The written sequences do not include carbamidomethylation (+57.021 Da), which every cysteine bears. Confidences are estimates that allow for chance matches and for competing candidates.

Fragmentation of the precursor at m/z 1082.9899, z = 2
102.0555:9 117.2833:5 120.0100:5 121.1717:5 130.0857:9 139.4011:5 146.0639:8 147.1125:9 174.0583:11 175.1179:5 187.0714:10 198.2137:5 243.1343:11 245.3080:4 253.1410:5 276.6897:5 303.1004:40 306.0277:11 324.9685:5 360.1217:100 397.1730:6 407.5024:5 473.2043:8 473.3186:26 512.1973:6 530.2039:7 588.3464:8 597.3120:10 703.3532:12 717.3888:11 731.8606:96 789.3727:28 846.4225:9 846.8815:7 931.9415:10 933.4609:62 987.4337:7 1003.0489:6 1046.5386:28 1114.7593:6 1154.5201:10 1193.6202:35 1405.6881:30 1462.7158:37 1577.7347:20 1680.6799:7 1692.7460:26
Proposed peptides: {"(+42.01)-MEGLDDGPDFLSEEDRGLK": "99%"}
Formula: C91H141N23O36S
Mass error: +1.0 ppm
Backbone bonds with an ion: 15 of 18
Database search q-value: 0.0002
Order not fixed by the main ion series: P8-D9, R16-L18
Peaks accounted for: imm E at 102.0555, y1-NH3 at 130.0857, a1 at 146.0639, y1 at 147.1125, b1 at 174.0583, internal EG at 187.0714, b2 at 303.1004, b3 at 360.1217, b4 at 473.2043, y4 at 473.3186, y5 at 588.3464, y10++ at 597.3120, y12++ at 703.3532, y6 at 717.3888, y13++ at 731.8606, y14++ at 789.3727, y7 at 846.4225, y15++ at 846.8815, y17++ at 931.9415, y8 at 933.4609, y9 at 1046.5386, y10 at 1193.6202, y12 at 1405.6881, y13 at 1462.7158, y14 at 1577.7347

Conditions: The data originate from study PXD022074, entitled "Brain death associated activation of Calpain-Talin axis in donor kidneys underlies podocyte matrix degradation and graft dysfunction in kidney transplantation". Material from Homo sapiens was analysed. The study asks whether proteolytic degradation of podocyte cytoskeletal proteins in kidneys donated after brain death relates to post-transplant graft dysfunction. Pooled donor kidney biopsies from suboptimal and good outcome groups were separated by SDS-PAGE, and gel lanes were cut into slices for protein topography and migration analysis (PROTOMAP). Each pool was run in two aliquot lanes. The sample: run type: fraction series; material: kidney cortex biopsy, pooled; fraction: gel slice 14. Protease: trypsin. Mass spectrometer: Q Exactive HF.